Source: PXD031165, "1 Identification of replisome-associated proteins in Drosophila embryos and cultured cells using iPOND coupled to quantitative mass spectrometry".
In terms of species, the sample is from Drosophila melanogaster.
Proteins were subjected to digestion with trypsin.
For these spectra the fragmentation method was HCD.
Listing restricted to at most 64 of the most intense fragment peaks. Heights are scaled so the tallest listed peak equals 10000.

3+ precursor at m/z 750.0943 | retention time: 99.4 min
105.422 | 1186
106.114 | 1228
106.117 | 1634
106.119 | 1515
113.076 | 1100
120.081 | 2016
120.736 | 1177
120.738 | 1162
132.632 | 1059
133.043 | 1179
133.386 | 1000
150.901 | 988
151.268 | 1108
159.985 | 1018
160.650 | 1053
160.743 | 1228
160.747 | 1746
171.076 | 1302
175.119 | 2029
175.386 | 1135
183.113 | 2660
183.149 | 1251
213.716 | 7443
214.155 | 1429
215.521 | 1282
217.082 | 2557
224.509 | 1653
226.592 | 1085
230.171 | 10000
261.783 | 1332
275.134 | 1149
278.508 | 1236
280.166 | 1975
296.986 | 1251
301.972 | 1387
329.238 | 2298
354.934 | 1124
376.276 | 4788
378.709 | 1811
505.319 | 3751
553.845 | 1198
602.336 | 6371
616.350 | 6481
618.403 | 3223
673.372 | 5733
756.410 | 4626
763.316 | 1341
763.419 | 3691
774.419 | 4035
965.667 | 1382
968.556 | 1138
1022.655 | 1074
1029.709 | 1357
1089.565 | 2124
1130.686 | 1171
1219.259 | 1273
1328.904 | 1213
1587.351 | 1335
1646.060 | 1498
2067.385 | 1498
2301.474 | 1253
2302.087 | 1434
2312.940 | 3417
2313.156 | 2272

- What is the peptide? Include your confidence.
  (tmt)-VASDATVTDVIDTLIEK(tmt) (confidence 99%)

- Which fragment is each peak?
  cleaved tag: 230.171
b4+: 602.336
b5+: 673.372
y1+: 376.276
b6-H2O+: 756.410
b6+: 774.419
y2+: 505.319
y3+: 618.403
b1+: 329.238
b9+: 1089.565

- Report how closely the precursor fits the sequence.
  The mass error is -0.2 ppm, as the calculated m/z is 750.0945.

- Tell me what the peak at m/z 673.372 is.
  m/z 673.372, ion b5+, the first 5 residues (VASDA), charge 1+.

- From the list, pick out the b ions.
  b1, b4, b5, b6 and b9.